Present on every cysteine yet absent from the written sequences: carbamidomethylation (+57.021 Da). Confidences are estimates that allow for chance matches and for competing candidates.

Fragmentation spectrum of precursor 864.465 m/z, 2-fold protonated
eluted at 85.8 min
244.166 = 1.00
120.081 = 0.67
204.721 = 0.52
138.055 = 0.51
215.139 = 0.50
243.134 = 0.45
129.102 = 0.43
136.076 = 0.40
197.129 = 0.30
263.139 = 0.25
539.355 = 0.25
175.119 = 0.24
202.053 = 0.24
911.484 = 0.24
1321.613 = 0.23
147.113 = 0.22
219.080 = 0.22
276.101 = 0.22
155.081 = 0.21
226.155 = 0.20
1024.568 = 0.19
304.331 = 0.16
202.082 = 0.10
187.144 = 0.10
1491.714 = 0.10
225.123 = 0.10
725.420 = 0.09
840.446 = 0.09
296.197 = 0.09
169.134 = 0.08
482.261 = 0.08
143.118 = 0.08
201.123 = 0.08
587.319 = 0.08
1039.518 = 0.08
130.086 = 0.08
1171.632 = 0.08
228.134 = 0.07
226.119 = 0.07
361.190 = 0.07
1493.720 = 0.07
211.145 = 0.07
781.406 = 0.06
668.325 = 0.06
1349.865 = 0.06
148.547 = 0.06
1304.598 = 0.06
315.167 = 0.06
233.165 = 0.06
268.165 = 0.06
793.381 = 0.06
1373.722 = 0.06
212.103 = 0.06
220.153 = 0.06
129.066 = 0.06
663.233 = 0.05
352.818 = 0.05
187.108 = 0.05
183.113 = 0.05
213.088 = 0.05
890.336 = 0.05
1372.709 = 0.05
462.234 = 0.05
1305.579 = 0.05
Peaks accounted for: 147.113 = y1 +K, 244.166 = y2 +P, 539.355 = y5 +PVV, 725.420 = y7 +GE, 840.446 = y8 +D, 911.484 = y9 +A, 1024.568 = y10 +L, 1171.632 = y11 +F, 1372.709 = y13 +NS, 243.134 = b2 +EL, 129.102 = y1-H2O, 130.086 = y1-NH3, 226.155 = y2-H2O, 225.123 = b2-H2O, 215.139 = a2, 296.197 = int PVV, 315.167 = int LNS, 462.234 = int LNSF, 120.081 = Imm-F, 1373.722 = y13 iso1
Ranked matches:
  ELLNSFLADGEPVVPK [confident]
PTMs: none | Calculated monoisotopic mass: 1726.9142 Da | Matched intensity: 46% | Bonds covered: 10 of 15 | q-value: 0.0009 | Termini: one end was not made by the enzyme | Order not shown by the fragments: E1-L2, N4-S5, G10-E11, P12-V14

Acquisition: The digestion used trypsin. Recorded on Q Exactive.